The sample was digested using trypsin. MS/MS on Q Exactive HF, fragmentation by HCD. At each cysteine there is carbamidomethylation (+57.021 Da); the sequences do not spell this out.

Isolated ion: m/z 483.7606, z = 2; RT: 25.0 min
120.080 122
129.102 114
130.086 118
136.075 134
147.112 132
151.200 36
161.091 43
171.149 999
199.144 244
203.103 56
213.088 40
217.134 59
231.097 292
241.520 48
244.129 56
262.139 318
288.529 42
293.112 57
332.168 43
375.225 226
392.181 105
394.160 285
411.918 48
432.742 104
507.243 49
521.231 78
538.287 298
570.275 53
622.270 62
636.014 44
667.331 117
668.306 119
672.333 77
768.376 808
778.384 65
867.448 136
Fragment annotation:
* 147.112 = y1
* 262.139 = y2
* 375.225 = y3
* 538.287 = y4
* 667.331 = y5
* 768.376 = y6
* 867.448 = y7
* 199.144 = b2
* 129.102 = y1-H2O
* 130.086 = y1-NH3
* 244.129 = y2-H2O
* 171.149 = a2
* 203.103 = internal TE-CO
* 213.088 = internal TE-H2O
* 231.097 = internal TE
* 293.112 = internal EY
* 392.181 = internal YLD
* 394.160 = internal TEY
* 507.243 = internal TEYL
* 136.075 = imm. Y
Interpretation: VVTEYLDK (99%)
Modifications: none
Elemental formula: C44H71N9O15
Bond coverage: 7 of 7
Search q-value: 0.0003
Order not fixed by the main ion series: none